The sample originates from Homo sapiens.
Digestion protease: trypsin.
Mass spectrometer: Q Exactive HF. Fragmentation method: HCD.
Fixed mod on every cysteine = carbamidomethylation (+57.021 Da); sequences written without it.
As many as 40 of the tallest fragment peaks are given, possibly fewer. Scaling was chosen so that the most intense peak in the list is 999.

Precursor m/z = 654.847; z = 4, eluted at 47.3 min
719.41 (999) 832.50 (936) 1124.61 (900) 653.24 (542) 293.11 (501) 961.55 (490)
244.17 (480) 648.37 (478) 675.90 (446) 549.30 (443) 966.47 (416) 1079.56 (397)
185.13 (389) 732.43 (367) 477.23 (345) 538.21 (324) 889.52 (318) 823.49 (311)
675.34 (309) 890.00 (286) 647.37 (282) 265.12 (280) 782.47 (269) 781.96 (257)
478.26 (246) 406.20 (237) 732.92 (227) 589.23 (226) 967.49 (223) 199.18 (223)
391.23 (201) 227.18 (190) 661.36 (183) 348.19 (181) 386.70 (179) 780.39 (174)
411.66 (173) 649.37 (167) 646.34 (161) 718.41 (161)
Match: GILTLK(me)YPIE(me)HGIVTNWDDM(ox)EK [0.25]; alternatively something unlisted [0.75]
Measured neutral mass: 2615.359 Da
Matched peaks: 538.21 -> y4; 653.24 -> y5; 647.37 -> b11^2; 675.90 -> b12^2; 732.43 -> b13^2; 781.96 -> b14^2; 832.50 -> b15^2; 889.52 -> b16^2; 411.66 -> y6-NH3^2; 823.49 -> b15-H2O^2